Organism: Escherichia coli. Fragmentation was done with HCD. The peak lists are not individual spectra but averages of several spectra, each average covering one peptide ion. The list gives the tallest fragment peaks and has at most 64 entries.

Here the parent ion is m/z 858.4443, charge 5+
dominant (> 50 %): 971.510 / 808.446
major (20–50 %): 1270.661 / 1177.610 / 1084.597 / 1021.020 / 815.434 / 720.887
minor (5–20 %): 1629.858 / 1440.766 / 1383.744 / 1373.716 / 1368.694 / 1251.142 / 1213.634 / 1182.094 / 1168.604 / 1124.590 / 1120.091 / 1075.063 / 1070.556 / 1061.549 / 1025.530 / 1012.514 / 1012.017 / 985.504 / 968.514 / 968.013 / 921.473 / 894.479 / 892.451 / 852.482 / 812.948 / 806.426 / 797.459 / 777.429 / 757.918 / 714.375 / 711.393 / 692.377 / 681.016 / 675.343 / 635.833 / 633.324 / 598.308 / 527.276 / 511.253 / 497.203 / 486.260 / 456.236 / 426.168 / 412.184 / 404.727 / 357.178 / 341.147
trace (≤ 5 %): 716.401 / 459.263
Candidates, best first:
1) EKPTFLVANKTDGLDPDQAVVDFYALGLGEIYPIAASHGR (almost certain)
Molecular formula: C195H299N49O60 | Calculated monoisotopic mass: 4287.1852 Da
Matched peaks:
y5+ 527.276
y6+ 598.308
y7+ 711.393
y8+ 808.446
y8++ 404.727
y9+ 971.510
y9++ 486.260
y10+ 1084.597
y11+ 1213.634
y12+ 1270.661
y12++ 635.833
y13+ 1383.744
y13++ 692.377
y14+ 1440.766
y14++ 720.887
y15++ 777.429
y16++ 812.948
y17++ 894.479
y18++ 968.013
y19++ 1025.530
y20++ 1075.063
y21++ 1124.590
b6+ 716.401
b14++ 757.918
b15+ 1629.858
b17++ 921.473
b18++ 985.504
b19++ 1021.020
b19+++ 681.016
b20++ 1070.556
b21++ 1120.091
b22++ 1177.610
b23++ 1251.142
b7-H2O+ 797.459
b15-H2O++ 806.426
b19-H2O++ 1012.017
b19-NH3++ 1012.514
b20-H2O++ 1061.549
b22-H2O++ 1168.604
internal PDQ 341.147
internal GLGE 357.178
internal PDQA 412.184
internal DFY 426.168
internal PTFL 459.263
internal DFYA 497.203
internal PDQAV 511.253
y18++ 13C 968.514